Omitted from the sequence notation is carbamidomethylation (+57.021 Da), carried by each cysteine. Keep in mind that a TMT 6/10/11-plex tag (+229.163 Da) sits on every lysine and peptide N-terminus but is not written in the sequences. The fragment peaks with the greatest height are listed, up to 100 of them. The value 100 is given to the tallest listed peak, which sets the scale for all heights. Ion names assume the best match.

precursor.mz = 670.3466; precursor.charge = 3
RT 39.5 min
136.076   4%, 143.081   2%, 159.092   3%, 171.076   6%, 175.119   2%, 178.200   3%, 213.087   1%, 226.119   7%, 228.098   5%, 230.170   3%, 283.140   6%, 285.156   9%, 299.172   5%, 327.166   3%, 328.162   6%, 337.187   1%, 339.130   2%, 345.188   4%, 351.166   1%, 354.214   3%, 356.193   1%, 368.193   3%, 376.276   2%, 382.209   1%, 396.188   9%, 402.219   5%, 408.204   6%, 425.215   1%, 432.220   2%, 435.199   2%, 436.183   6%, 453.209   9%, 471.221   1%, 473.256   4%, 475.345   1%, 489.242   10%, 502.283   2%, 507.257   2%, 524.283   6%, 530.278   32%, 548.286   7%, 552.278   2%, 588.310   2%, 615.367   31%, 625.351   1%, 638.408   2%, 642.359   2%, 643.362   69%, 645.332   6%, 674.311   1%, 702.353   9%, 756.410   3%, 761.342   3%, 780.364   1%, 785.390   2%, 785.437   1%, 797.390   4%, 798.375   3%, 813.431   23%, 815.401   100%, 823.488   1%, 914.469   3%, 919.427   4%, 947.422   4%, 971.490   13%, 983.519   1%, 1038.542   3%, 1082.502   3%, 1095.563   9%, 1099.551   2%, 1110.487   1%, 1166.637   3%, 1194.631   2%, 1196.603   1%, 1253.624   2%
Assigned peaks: P[Oxidation]G-CO internal 143.081, P[Oxidation]G internal 171.076, y1 175.119, PQ internal 226.119, P[Oxidation]GG internal 228.098, cleaved tag 230.170, GPQ internal 283.140, QGV internal 285.156, GVP[Oxidation]G internal 327.166, y3-NH3 328.162, y3 345.188, PQGV internal 382.209, P[Oxidation]GPQ internal 396.188, b2 402.219, y9^2 408.204, y4 432.220, P[Oxidation]GPQG internal 453.209, P[Oxidation]GGVGS internal 471.221, b3 473.256, y5 489.242, a4 502.283, b4 530.278, P[Oxidation]GPQGV internal 552.278, y6 588.310, a5 615.367, b5-H2O 625.351, b5 643.362, y7 645.332, y8 702.353, b6 756.410, a7 785.437, y9-H2O 797.390, y9-NH3 798.375, b7 813.431, y9 815.401, y10 914.469, y11 971.490, b9 1038.542, b10 1095.563, y12 1099.551, a11 1166.637, b11 1194.631, y13 1196.603, y14 1253.624
Top hit: GDAGLP[Oxidation]GPQGVP[Oxidation]GGVGSP[Oxidation]GR
Confidence in the match: 0.75

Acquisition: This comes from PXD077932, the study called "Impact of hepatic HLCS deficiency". Sample: Mus musculus. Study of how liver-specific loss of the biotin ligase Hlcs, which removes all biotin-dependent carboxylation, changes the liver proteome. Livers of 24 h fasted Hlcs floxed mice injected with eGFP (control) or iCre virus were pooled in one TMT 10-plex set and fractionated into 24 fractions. Enzyme used for proteolysis: trypsin. Instrument: Orbitrap Fusion Lumos (fragmentation by HCD).